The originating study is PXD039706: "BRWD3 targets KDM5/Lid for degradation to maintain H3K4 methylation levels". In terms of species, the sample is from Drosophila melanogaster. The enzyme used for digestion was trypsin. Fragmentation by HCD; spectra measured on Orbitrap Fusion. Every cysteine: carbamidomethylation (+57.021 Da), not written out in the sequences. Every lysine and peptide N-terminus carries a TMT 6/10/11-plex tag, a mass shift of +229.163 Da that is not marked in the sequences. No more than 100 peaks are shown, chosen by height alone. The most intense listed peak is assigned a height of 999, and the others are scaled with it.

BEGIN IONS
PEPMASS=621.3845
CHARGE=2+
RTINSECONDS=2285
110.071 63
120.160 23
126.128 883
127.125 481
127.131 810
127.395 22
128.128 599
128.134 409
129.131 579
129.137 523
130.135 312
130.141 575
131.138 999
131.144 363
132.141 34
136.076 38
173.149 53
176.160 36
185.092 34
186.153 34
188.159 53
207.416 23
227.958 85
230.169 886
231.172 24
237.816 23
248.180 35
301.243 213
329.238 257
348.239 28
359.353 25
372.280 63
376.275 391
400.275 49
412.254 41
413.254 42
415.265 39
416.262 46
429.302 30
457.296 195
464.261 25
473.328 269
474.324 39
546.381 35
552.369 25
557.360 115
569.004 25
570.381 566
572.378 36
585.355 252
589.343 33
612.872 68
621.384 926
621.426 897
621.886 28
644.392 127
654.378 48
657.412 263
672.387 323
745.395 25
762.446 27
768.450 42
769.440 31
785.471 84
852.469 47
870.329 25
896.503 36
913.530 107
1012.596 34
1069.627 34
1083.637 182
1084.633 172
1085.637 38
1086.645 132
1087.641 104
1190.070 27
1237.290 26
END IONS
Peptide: VQQSPPK (confident, 99%)
Mods: only the fixed ones
Calculated monoisotopic mass: 1240.7545 Da
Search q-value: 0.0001
Protein's organism: Drosophila melanogaster
Annotation: y1 376.275; y2 473.328; y3 570.381; y4 657.412; y5 785.471; y6 913.530; b1 329.238; b2 457.296; b3 585.355; b4 672.387; b5 769.440; y3-H2O 552.369; y5-NH3 768.450; y6-NH3 896.503; b4-H2O 654.378; a1 301.243; a2 429.302; a3 557.360; a4 644.392; precursor-NH3++ 612.872; precursor++ 621.384; internal-SP 185.092; cleaved tag 230.169; tag reporter 126.128; tag reporter 127.125; tag reporter 127.131; tag reporter 128.128; tag reporter 128.134; tag reporter 129.131; tag reporter 129.137; tag reporter 130.135; tag reporter 130.141; tag reporter 131.138; tag reporter 131.144; tag reporter M+1 132.141; cleaved tag M+1 231.172; precursor++ M+1 621.886